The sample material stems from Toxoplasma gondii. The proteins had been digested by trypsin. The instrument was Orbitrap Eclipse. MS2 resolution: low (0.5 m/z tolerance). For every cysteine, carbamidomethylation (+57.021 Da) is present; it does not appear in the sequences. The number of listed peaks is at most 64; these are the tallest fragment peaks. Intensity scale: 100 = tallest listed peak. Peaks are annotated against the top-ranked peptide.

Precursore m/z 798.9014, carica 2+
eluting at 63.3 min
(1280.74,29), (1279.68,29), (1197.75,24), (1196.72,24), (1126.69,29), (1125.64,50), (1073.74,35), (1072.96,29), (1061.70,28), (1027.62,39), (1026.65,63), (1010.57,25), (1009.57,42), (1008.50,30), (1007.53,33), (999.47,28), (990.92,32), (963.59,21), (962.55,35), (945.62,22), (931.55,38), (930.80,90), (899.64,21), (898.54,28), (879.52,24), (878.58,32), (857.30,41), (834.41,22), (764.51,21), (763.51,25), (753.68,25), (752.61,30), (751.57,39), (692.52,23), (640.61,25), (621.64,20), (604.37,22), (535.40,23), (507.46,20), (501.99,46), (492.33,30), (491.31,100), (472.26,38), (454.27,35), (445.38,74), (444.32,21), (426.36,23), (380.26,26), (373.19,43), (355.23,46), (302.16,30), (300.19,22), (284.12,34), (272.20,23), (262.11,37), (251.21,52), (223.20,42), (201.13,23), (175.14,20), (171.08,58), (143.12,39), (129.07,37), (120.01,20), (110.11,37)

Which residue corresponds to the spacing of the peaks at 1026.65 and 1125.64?
gap=98.99; residue=valine (V); residue mass=99.07

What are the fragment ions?
262.11 → y2
491.31 → y4
604.37 → y5
751.57 → y6
898.54 → y7
1026.65 → y8
1125.64 → y9
1196.72 → y10
171.08 → b2
300.19 → b3
472.26 → b5
129.07 → y1-H2O
1279.68 → y11-H2O
640.61 → y11-H2O++
454.27 → b5-H2O
143.12 → a2
272.20 → a3
444.32 → a5
120.01 → imm F
492.33 → y4 M+1
1027.62 → y8 M+1
1126.69 → y9 M+1
1280.74 → y11-H2O M+1

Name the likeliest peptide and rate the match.
- VAETAVQM[Oxidation]FITQDK (almost certain)